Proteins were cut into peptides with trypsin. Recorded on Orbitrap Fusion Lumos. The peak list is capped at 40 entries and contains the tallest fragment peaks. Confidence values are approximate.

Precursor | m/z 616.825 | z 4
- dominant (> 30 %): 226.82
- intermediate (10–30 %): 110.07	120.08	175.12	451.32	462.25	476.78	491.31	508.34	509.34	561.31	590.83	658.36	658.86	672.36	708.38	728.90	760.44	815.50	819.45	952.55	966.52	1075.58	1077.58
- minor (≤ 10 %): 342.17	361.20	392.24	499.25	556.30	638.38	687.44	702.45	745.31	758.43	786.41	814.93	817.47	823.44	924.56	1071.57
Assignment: (tmtpro)-SVPVQHPMYIDGQFVTWR (confidence 0.99)
Modifications: a TMTpro tag on the N-terminus
Chemical formula: C108[13C]7H171N27[15N]2O29S
Calculated monoisotopic mass: 2463.2694 Da
Matched intensity: 46%
Bonds covered: 15 of 17
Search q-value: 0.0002
Neutral mass: 2463.271 Da
Ion assignments: 110.07: immonium H, 120.08: immonium F, 175.12: y1, 361.20: y2, 392.24: b1, 462.25: y3, 476.78: b6++, 491.31: b2, 561.31: y4, 590.83: b8++, 672.36: b9++, 687.44: b4, 708.38: y5, 728.90: b10++, 786.41: b11++, 814.93: b12++, 815.50: b5, 924.56: a6, 952.55: b6